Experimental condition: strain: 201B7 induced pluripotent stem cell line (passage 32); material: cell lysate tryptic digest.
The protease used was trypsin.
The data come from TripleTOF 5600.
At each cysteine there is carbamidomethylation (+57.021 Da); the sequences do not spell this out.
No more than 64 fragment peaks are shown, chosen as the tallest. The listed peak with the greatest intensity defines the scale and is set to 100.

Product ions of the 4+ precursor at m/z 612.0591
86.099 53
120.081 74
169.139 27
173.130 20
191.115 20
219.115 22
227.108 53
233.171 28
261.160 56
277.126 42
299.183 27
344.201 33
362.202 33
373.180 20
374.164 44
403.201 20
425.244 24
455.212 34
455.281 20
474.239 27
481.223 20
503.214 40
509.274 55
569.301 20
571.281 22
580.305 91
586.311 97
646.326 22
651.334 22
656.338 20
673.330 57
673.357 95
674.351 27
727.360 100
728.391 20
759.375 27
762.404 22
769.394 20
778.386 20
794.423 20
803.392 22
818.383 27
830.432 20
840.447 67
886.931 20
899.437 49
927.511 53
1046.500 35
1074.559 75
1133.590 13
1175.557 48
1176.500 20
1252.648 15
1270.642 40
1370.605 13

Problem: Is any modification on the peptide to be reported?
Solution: Negative.

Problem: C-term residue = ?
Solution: K = lysine.

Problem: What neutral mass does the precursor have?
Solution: 2444.207 Da, where the mass equals 4 times (m/z − 1.00728).

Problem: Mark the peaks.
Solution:
- 586.311: b5
- 673.357: b6
- 580.305: y5
- 1074.559: y9
- 120.081: imm. F
- 840.447: y7
- 261.160: y2
- 509.274: y4
- 86.099: imm. L/I
- 927.511: y8
- 899.437: b8
- 1175.557: b10
- 503.214: internal PEFE
- 1046.500: b9
- 362.202: y3
- 803.392: b14 2+
- 656.338: b6-NH3
- 569.301: b5-NH3
- 886.931: y15 2+
- 1252.648: y11-H2O

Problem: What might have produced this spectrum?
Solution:
1) KQDTISPEFEPVFSLFAFTNK (confidence 0.99)

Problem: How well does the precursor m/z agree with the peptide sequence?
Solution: Since the calculated m/z is 612.0639, the error works out to -7.8 ppm.